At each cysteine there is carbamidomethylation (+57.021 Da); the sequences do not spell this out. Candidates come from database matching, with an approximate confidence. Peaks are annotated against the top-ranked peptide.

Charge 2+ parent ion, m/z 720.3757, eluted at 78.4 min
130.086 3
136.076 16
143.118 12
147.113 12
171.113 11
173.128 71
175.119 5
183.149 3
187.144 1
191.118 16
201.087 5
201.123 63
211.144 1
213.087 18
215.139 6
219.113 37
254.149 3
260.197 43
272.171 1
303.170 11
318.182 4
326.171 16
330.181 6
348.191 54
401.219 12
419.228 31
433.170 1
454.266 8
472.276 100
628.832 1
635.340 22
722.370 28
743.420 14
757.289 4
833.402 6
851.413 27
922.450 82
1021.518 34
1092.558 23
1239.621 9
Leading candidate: no confident match

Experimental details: Peptides were generated by digestion with trypsin. Mass spectrometer: Q Exactive.